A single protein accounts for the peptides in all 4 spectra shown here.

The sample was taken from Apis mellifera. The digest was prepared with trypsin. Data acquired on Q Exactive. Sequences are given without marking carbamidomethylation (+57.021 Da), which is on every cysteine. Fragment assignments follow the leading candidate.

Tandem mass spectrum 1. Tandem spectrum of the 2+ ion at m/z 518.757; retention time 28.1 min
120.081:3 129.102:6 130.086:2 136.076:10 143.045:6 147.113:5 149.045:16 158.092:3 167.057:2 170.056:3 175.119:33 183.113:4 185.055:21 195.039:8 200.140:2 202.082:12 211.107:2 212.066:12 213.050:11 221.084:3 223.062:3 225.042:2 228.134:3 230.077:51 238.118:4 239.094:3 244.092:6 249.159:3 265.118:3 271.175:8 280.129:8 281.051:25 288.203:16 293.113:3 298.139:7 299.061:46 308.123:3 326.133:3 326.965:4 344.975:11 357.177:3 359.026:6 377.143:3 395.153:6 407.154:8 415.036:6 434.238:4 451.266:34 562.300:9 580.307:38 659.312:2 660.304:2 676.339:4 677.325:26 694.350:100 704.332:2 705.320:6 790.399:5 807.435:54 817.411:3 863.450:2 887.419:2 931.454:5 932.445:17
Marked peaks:
  175.119 y1
  288.203 y2
  451.266 y3
  580.307 y4
  694.350 y5
  807.435 y6
  230.077 b2
  158.092 y1-NH3
  271.175 y2-NH3
  434.238 y3-NH3
  562.300 y4-H2O
  676.339 y5-H2O
  677.325 y5-NH3
  212.066 b2-H2O
  213.050 b2-NH3
  326.133 b3-NH3
  202.082 a2
  200.140 internal NL-CO
  228.134 internal NL
  244.092 internal NE
  265.118 internal EY-CO
  293.113 internal EY
  357.177 internal LNE
  407.154 internal NEY
  136.076 immonium Y
ID: DNLNEYIR, probability 99%

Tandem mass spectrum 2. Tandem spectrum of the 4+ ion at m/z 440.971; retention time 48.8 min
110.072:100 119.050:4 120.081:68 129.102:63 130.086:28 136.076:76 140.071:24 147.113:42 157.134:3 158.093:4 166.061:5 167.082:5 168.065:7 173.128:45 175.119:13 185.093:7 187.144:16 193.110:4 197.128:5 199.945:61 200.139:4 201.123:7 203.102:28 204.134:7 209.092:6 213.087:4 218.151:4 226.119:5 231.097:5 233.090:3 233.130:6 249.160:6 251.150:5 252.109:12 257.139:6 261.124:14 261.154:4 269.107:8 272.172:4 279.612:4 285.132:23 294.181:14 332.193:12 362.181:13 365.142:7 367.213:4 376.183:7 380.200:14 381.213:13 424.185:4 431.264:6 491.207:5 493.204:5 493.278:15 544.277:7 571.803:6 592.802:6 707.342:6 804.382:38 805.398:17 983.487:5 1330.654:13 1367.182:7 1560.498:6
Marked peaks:
  147.113 y1
  294.181 y2
  381.213 y3
  544.277 y4
  707.342 y5
  1330.654 y10
  231.097 b2
  129.102 y1-H2O
  130.086 y1-NH3
  213.087 b2-H2O
  203.102 a2
  173.128 internal TV-CO
  201.123 internal TV
  233.130 internal PY-CO
  252.109 internal HN
  261.124 internal PY
  424.185 internal PYY
  110.072 immonium H
  120.081 immonium F
  136.076 immonium Y
ID: TETVFHNKPYYSFK, probability 99%

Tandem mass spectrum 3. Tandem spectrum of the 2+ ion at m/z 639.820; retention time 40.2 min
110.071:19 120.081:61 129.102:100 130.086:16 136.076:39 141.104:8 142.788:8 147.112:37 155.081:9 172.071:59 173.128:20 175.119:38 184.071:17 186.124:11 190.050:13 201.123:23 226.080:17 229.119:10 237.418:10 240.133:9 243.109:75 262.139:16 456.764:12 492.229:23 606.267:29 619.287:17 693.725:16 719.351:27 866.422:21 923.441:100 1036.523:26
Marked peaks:
  147.112 y1
  262.139 y2
  492.229 y4
  606.267 y5
  719.351 y6
  866.422 y7
  923.441 y8
  1036.523 y9
  172.071 b2
  243.109 b3
  129.102 y1-H2O
  130.086 y1-NH3
  226.080 b3-NH3
  120.081 immonium F
ID: NGALGFLNTEDK, probability 99%

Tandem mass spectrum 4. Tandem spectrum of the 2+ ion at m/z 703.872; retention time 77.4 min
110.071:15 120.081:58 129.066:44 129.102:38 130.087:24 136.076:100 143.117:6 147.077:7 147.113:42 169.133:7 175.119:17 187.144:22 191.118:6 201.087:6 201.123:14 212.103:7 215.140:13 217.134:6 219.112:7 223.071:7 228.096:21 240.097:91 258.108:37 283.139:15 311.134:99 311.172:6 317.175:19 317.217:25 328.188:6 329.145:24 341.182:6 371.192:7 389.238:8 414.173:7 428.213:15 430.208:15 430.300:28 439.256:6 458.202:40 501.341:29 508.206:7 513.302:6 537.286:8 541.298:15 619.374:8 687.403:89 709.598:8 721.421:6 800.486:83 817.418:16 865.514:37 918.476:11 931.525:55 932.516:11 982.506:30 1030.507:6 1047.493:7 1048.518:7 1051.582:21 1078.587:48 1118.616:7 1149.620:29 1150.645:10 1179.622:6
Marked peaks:
  147.113 y1
  317.217 y3
  430.300 y4
  501.341 y5
  687.403 y7
  800.486 y8
  931.525 y9
  1078.587 y10
  1149.620 y11
  258.108 b2
  329.145 b3
  129.102 y1-H2O
  130.087 y1-NH3
  240.097 b2-H2O
  311.134 b3-H2O
  458.202 b4-H2O
  191.118 internal AF-CO
  201.087 internal EA
  219.112 internal AF
  371.192 internal LGEA
  120.081 immonium F
ID: EQAFMLGEALGIK, probability 99%

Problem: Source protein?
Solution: Carboxylic ester hydrolase (LOC409173, A0A7M7R6Q8).

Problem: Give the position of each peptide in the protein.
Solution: TETVFHNKPYYSFK (36-49), NGALGFLNTEDK (158-169), EQAFMLGEALGIK (248-260), DNLNEYIR (395-402).

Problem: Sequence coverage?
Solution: The sequence coverage is 47 of 548 residues, equal to 9%.